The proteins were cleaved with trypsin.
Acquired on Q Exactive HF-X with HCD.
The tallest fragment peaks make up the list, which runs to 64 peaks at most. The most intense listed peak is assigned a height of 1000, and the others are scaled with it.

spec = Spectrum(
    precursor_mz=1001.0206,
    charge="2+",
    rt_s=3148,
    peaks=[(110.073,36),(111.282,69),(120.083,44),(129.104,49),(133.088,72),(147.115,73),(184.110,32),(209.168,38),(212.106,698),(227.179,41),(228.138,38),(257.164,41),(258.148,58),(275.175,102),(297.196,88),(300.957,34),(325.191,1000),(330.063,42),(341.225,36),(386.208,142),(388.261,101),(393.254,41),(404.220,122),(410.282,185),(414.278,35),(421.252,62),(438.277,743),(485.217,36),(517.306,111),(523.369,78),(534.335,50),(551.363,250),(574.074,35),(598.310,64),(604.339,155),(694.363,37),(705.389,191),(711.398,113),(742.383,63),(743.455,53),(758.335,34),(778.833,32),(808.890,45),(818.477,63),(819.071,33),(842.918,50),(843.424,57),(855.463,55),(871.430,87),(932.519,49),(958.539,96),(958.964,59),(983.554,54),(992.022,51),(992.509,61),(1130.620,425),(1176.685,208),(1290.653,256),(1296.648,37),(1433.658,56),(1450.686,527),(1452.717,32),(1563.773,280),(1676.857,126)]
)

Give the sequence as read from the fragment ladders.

The precursor at m/z 1001.0206, charge 2+, has a neutral mass of 2000.027 Da.

y series read C-terminus first; origin at water plus a proton (19.018):
y1 147.115: +128.097 = K
y2 275.175: +128.060 = Q
y3 404.220: +129.045 = E
y4 517.306: +113.086 = L/I
y5 604.339: +87.033 = S
y6 705.389: +101.050 = T
y7 818.477: +113.088 = L/I
y8 932.519: +114.042 = N
y10 1130.620: +198.101 = possibly P + T (order not shown)
y11 1290.653: +160.033 = C(+57.02)
y12 1450.686: +160.033 = C(+57.02)
y13 1563.773: +113.087 = L/I
y14 1676.857: +113.084 = L/I
What remains between the final y ion and the whole peptide (MH+)? 324.18 = residues not identified by this step

Start at 1.007 (a proton) and follow the b series from the N-terminus:
b2 212.106: +211.099 = possibly N + P (order not shown)
b3 325.191: +113.085 = L/I
b4 438.277: +113.086 = L/I
b5 551.363: +113.086 = L/I
b6 711.398: +160.035 = C(+57.02)
b7 871.430: +160.032 = C(+57.02)

Together the steps give [211.099]LLLC[Carbamidomethyl]C[Carbamidomethyl][198.101]NLTSLEQK, with each open stretch written as its mass. Leu and Ile weigh the same, so both are written L.

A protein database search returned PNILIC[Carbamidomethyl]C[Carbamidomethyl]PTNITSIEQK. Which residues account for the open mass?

PN accounts for the 211.099 gap (calc. 211.096).
PT accounts for the 198.101 gap (calc. 198.100).
The peptide's calculated mass is 2000.007 Da.

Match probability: 0.99
Marked peaks: {"129.104": "y1-18", "147.115": "y1", "184.110": "a2", "212.106": "b2", "227.179": "int IL", "228.138": "int NI", "257.164": "y2-18", "258.148": "y2-17", "275.175": "y2", "297.196": "a3", "325.191": "b3", "341.225": "int NIL", "386.208": "y3-18", "404.220": "y3", "410.282": "a4", "421.252": "b4-17", "438.277": "b4", "517.306": "y4", "523.369": "a5", "534.335": "b5-17", "551.363": "b5", "604.339": "y5", "694.363": "b6-17", "705.389": "y6", "711.398": "b6", "818.477": "y7", "871.430": "b7", "932.519": "y8", "992.022": "p-18^2", "992.509": "p-17^2", "1130.620": "y10", "1290.653": "y11", "1433.658": "y12-17", "1450.686": "y12", "1563.773": "y13", "1676.857": "y14"}